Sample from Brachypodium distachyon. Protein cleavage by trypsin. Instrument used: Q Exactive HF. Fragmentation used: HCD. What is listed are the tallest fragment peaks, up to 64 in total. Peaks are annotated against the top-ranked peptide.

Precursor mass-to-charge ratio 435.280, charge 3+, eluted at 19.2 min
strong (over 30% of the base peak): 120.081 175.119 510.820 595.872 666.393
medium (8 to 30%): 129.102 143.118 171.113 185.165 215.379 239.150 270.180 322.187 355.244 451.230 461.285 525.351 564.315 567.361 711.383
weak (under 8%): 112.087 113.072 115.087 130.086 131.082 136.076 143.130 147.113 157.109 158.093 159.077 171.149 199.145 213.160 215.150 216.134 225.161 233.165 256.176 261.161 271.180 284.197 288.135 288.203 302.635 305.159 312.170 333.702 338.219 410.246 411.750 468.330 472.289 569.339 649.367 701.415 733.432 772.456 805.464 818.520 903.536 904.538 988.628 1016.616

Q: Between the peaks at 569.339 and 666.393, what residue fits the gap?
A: That is a gap of 97.054, so it matches proline (P) (residue mass 97.053).

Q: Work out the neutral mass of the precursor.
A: By the relation M = (m/z − 1.00728) × 3, M is 1302.818 Da.

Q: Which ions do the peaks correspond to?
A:
ion	m/z
y1	175.119
y2	288.203
y4	472.289
y5	569.339
y6	666.393
y6++	333.702
y7++	411.750
y8++	461.285
y9++	510.820
y10++	567.361
y11++	595.872
b2	171.113
b3	284.197
b10	1016.616
y1-H2O	157.109
y1-NH3	158.093
y2-NH3	271.180
y6-NH3	649.367
y7-NH3	805.464
y8-NH3	904.538
a2	143.118
a10	988.628
internal-VV-CO	171.149
internal-IV-CO	185.165
internal-VV	199.145
internal-IV	213.160
internal-VR	256.176
internal-GIV	270.180
internal-VVR	355.244
internal-IVVR	468.330
immonium R-NH3	112.087

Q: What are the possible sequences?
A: LGIVVRPPPSLR - high, 99%

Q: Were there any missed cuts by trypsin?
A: There are none.